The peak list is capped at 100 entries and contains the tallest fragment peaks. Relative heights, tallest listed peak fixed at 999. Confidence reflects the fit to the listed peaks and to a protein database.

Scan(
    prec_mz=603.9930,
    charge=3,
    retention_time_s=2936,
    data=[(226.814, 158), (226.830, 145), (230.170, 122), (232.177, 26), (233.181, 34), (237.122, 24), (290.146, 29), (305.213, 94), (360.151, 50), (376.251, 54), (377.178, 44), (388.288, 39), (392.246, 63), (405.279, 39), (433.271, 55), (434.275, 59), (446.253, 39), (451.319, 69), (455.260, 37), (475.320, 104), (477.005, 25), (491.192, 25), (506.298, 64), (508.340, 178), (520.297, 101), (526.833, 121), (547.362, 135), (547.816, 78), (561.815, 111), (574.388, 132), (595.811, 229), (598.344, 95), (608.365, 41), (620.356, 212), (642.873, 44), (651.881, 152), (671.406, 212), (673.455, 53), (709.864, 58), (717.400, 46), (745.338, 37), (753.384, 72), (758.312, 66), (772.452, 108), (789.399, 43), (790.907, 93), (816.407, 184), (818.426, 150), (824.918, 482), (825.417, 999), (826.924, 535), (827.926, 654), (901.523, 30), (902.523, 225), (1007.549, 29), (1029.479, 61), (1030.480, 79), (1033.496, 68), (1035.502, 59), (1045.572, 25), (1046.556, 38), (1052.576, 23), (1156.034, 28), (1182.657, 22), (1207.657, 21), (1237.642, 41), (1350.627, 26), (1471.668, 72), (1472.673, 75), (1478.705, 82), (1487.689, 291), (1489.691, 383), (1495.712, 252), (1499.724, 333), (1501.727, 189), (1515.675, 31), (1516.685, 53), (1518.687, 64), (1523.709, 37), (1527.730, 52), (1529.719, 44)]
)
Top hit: [+304.2071]-SIDK[+304.2071]YSMSDR (0.90)
Calculated monoisotopic mass: 1808.9588 Da | Explained intensity: 15% | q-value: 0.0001 | Protein match: Uncharacterized protein (Bd2680, Q6MJT8) | Protein positions: 1316-1325 | Observed mass: 1808.957 Da | Stretches of unproven order: I2-D3
Fragment matches: y_2 290.146, tag ion 305.213, y_3-NH3 360.151, y_3 377.178, b_1 392.246, y_4-NH3 491.192, b_4++ 526.833, y_7++ 595.811, b_5++ 608.365, b_3 620.356, b_6-H2O++ 642.873, b_6++ 651.881, y_9++ 709.864, b_7++ 717.400, y_6 758.312, b_9++ 818.426
Likely co-fragmented peptide: [+304.2071]-AVVVGGDHTYGK[+304.2071], 3+, precursor 604.35. Ions: y_1 451.319, b_2 475.320, y_2 508.340, b_3 574.388, y_3 671.406, b_4 673.455, y_4 772.452, b_7 902.523, y_9 1237.642

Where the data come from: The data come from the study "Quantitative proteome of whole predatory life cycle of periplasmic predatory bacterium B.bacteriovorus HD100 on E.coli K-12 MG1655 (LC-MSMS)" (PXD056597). Source organism: Bdellovibrio bacteriovorus HD100. The sample: strain: HD100 and K-12 MG1655; material: cell pellet; genotype: wild type; medium: Ca/HEPES buffer. The proteins were cleaved with trypsin. What were the spectra measured on? Orbitrap Fusion Lumos.